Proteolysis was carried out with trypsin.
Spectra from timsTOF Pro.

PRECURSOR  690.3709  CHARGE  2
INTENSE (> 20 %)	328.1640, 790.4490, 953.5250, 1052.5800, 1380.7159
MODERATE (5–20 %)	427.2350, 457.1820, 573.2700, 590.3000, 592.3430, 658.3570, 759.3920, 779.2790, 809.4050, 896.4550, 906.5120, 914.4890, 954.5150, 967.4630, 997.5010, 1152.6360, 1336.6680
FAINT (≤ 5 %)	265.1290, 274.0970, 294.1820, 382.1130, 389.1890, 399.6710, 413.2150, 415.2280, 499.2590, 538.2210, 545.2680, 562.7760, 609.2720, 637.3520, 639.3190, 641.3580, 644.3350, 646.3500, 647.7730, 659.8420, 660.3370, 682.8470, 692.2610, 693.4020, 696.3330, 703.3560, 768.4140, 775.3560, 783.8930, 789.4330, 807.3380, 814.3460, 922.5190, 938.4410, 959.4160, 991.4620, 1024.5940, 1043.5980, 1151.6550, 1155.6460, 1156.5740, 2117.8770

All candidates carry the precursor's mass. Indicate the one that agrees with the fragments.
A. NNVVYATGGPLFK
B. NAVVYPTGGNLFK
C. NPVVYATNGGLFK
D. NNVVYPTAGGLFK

(D)
b and y ions that find a matching peak: 8 for A, 2 for B, 2 for C and 10 for D.

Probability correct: 0.99
Annotation: 790.4490 y8, 953.5250 y9, 1052.5800 y10, 328.1640 b3, 590.3000 b5, 427.2350 b4, 592.3430 y6, 573.2700 b5-NH3, 693.4020 y7, 294.1820 y2, 1151.6550 y11